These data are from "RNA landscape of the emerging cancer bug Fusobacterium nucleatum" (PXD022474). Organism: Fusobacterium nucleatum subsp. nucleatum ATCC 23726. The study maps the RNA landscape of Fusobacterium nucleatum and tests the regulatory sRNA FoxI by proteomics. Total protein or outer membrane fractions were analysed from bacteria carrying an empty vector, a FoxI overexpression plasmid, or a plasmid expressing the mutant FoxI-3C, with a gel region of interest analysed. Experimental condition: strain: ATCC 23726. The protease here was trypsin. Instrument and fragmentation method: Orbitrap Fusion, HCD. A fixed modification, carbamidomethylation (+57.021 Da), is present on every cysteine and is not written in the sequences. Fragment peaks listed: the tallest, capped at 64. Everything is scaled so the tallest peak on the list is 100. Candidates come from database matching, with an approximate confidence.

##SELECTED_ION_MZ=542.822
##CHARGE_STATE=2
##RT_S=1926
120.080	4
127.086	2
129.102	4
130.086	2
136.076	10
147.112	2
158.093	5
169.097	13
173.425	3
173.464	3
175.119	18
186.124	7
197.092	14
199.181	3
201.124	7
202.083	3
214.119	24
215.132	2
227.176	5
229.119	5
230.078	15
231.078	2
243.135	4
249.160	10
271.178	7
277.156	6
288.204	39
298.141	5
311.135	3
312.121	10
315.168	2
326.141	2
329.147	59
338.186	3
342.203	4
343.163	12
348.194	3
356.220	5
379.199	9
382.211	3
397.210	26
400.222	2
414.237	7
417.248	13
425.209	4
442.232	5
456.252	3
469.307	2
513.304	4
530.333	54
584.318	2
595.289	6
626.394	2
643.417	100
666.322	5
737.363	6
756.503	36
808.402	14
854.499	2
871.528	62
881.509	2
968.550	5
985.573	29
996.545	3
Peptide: VNDIILELR (99%)
Modifications: none
Elemental formula: C48H85N13O15
Theoretical neutral mass: 1083.6288 Da
Intensity explained: 79%
Backbone bonds with an ion: 8 of 8
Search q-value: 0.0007
Protein match: Nucleotide sugar dehydrogenase (wbtE, D5RFH2)
Residues: 335-343
Species: Fusobacterium nucleatum
Residues whose order the peaks leave open: none
Labelled peaks: 175.119 = y1, 288.204 = y2, 417.248 = y3, 530.333 = y4, 643.417 = y5, 756.503 = y6, 871.528 = y7, 985.573 = y8, 214.119 = b2, 329.147 = b3, 442.232 = b4, 158.093 = y1-17, 271.178 = y2-17, 400.222 = y3-17, 513.304 = y4-17, 626.394 = y5-17, 854.499 = y7-17, 968.550 = y8-17, 197.092 = b2-17, 311.135 = b3-18, 312.121 = b3-17, 425.209 = b4-17, 186.124 = a2, 414.237 = a4, 199.181 = int II-28, 201.124 = int DI-28, 202.083 = int ND-28, 227.176 = int II, 229.119 = int DI, 230.078 = int ND, 243.135 = int LE, 342.203 = int DII, 343.163 = int NDI, 356.220 = int ILE, 469.307 = int IILE